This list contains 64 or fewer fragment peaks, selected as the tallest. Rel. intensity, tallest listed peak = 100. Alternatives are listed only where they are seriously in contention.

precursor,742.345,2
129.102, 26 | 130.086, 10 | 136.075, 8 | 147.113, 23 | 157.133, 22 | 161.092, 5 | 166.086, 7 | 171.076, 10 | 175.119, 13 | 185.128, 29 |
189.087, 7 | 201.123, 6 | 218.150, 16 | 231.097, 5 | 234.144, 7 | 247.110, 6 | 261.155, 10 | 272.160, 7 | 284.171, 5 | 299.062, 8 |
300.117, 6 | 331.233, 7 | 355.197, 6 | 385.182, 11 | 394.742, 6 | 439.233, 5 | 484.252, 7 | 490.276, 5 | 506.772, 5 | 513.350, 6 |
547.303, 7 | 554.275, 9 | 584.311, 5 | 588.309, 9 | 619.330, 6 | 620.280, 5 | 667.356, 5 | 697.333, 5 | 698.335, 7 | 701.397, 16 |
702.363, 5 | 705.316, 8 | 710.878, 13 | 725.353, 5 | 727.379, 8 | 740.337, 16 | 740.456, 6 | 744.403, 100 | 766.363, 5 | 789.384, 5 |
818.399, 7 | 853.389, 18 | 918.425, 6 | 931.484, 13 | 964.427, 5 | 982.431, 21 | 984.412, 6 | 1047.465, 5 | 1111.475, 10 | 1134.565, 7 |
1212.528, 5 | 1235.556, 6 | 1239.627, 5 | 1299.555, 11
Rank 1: LASTEESM[Oxidation]C[Carbamidomethyl]QLAK (very strong, 99%)
Mods: oxidation on M8 and carbamidomethylation on C9
Formula: C59H102N16O24S2
Monoisotopic mass: 1482.6694 Da
Explained intensity: 36%
Backbone bonds with an ion: 9 of 12
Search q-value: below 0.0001
Protein match: Huntingtin-interacting protein 1 (HIP1, O00291)
Organism: Homo sapiens
Order taken from the database: L1-A2, M8-Q10
What each peak is: y1-H2O = 129.102, y1-NH3 = 130.086, y1 = 147.113, a2 = 157.133, b2 = 185.128, y2-NH3 = 201.123, y2 = 218.150, b3 = 272.160, y3 = 331.233, b4-H2O = 355.197, y6-CH4SO = 702.363, y6 = 766.363, y7 = 853.389, y8-H2O = 964.427, y8 = 982.431, y9 = 1111.475, y10 = 1212.528, y11-CH4SO = 1235.556, y11 = 1299.555
Probable second peptide in the scan: LGM[Oxidation]HVIIAGNNDSK, 2+, precursor 742.88. Ions: y2 = 234.144, b5 = 554.275, b6 = 667.356, y7 = 705.316, y8 = 818.399, y9 = 931.484

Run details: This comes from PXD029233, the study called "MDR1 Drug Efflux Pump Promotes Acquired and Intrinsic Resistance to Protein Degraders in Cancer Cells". Species sampled: Homo sapiens. Experimental condition: strain: SUM159; material: cancer cells; resistance: MZ1-resistant; extract: total proteome. Protein cleavage by trypsin. The peptide ions were fragmented by HCD.